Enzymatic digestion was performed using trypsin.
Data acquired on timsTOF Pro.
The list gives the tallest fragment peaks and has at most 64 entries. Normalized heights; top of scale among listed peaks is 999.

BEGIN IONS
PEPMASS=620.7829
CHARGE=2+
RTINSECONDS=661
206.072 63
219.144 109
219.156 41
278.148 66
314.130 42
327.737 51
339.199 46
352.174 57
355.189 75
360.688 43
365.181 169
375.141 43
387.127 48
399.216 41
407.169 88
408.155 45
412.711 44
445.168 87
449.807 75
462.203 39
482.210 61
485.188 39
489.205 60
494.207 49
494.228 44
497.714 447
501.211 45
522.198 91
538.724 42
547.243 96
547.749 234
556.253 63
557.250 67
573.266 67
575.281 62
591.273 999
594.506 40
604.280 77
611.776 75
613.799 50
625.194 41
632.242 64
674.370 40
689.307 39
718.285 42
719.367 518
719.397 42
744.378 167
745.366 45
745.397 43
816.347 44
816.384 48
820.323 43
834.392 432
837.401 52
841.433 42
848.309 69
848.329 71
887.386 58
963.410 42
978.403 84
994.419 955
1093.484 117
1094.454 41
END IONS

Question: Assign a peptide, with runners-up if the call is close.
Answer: FVC(+57.02)DKPESMK
ID confidence: high

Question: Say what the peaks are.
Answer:
- y2+ +MK, 278.148
- y3+ +S, 365.181
- y5+ +PE, 591.273
- y6+ +K, 719.367
- y7+ +D, 834.392
- y8+ +C(+57.02), 994.419
- y8++, 497.714
- y9+ +V, 1093.484
- y9++, 547.243
- b3+ +FVC(+57.02), 407.169
- b4+ +D, 522.198
- b8+, 963.410
- b8++, 482.210
- b9+ +M, 1094.454
- y5-H2O+, 573.266
- y7-H2O+, 816.384
- y8-NH3++, 489.205
- b9-H2O++, 538.724
- a2+, 219.144
- p-H2O++, 611.776
- internal PES, 314.130
- internal PESM, 445.168